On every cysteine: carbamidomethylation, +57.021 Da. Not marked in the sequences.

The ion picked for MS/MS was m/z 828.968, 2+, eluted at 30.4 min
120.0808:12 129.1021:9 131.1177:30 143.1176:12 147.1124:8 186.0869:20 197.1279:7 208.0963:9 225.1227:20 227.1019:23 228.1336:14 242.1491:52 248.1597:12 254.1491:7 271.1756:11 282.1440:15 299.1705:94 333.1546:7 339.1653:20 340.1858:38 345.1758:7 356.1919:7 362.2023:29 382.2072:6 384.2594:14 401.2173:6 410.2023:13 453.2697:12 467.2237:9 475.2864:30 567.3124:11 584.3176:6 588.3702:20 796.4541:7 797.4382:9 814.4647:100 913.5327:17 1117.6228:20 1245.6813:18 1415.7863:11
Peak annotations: {"y1 +K": 147.1124, "y2 +T": 248.1597, "y3 +N": 362.2023, "y4 +L": 475.2864, "y5 +I": 588.3702, "y7 +PE": 814.4647, "y8 +V": 913.5327, "y10 +GF": 1117.6228, "y12 +GA": 1245.6813, "y14 +GL": 1415.7863, "b2 +IQ": 242.1491, "b3 +G": 299.1705, "y1-H2O": 129.1021, "y3-NH3": 345.1758, "y7-H2O": 796.4541, "y7-NH3": 797.4382, "b2-NH3": 225.1227, "b3-NH3": 282.1440, "a3": 271.1756, "QG internal": 186.0869, "VP internal": 197.1279, "PE internal": 227.1019, "LN internal": 228.1336, "GAGF internal": 333.1546, "PEI internal": 340.1858, "QGLG internal": 356.1919, "GFVP internal": 401.2173, "PEIL internal": 453.2697, "PEILN internal": 567.3124, "imm. F": 120.0808}
Leading candidate: IQGLGAGFVPEILNTK (99%)
Mods: none | Chemical formula: C76H125N19O22 | Theoretical neutral mass: 1655.9247 Da | Explained intensity: 84% | Backbone bonds with an ion: 11 of 15 | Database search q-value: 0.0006 | Taxon: Kuenenia stuttgartiensis | Order not shown by the fragments: I1-Q2, G5-A6, G7-F8, P10-E11

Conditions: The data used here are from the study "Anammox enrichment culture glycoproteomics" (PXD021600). Species in the dataset: Candidatus Kuenenia stuttgartensis and Candidatus Brocadia sapporoensis. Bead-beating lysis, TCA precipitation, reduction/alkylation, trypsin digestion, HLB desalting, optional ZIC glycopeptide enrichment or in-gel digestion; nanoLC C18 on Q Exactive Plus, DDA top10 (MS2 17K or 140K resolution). Sample details: material: enrichment culture biomass. The enzyme used for digestion was trypsin. Fragmentation was done with HCD.